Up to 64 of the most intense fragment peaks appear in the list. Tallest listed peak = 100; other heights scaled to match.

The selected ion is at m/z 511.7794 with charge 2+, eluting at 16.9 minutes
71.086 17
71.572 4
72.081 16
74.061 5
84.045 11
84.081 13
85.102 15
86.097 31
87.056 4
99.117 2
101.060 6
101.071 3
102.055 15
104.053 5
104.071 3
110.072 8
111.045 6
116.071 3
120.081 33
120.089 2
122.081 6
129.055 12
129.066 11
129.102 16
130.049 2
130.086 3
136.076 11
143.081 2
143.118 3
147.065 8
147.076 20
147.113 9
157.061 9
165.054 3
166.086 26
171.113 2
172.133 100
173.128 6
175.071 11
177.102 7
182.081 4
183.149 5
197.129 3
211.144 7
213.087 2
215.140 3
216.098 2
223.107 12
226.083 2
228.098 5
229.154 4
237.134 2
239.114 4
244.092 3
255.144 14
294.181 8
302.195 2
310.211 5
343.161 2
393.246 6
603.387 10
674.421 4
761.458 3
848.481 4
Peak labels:
ion	m/z
y1 +K	147.113
y2 +F	294.181
y3 +V	393.246
y5 +PI	603.387
y5^2+	302.195
y6 +A	674.421
y7 +S	761.458
y8 +S	848.481
b2 +SS	175.071
y1-18	129.102
y1-17	130.086
b2-18	157.061
b3-18	244.092
a2	147.076
int. PIV	310.211
int. SSAP	343.161
V immonium	72.081
K-17 immonium	84.081
L/I immonium	86.097
F immonium	120.081
Candidates:
  SSSSAPIVFK, 0.99
PTMs: none
Molecular formula: C46H75N11O15
Calculated monoisotopic mass: 1021.5444 Da
Mass error: -0.2 ppm
Explained intensity: 35%
From protein: Suppressor of cytokine signaling 6 (SOCS6, O14544)
Organism: Homo sapiens
Residues whose order the peaks leave open: P6-I7

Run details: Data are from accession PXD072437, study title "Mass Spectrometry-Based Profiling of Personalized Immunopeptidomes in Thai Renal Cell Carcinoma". The sample was taken from Homo sapiens. Conditions of this sample: material: kidney tumour tissue; clinical group: renal cell carcinoma; extract: HLA class I immunopeptides (W6/32 immunoprecipitation); fraction: 1. The peptides went into the measurement without being digested by a protease. Acquired on Q Exactive HF.